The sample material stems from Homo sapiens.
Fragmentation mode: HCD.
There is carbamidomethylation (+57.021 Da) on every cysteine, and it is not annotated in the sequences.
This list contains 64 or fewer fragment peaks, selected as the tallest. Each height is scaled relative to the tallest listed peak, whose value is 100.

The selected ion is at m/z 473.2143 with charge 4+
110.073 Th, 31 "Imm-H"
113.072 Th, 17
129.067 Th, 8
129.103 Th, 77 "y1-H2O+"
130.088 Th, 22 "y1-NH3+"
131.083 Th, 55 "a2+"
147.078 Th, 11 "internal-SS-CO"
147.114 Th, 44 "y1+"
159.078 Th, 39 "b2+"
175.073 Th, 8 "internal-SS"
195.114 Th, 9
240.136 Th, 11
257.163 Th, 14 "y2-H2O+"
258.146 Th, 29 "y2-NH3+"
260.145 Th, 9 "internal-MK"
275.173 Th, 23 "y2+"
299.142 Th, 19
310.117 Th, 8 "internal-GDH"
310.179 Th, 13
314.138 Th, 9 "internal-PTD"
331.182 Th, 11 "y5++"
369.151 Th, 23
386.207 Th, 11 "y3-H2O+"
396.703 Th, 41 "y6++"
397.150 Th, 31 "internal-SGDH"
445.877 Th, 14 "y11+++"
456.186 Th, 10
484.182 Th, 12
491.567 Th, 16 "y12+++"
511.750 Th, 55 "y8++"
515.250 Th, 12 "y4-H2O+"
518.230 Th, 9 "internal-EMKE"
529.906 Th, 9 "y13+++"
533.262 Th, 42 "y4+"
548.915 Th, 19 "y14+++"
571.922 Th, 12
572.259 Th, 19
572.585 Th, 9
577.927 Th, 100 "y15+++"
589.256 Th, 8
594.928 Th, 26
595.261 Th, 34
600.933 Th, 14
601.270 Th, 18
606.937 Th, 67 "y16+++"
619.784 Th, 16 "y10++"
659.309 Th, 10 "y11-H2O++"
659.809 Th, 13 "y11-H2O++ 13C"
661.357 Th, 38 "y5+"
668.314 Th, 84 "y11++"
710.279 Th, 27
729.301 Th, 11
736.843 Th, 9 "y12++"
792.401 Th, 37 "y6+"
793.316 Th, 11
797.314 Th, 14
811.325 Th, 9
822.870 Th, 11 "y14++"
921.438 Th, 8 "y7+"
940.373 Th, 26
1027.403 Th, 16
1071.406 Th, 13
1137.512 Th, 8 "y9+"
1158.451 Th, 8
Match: ASSGDHPTDTEMKEEQK, probability 99%
Matched intensity: 72%
Organism: Homo sapiens
Neutral mass: 1888.828 Da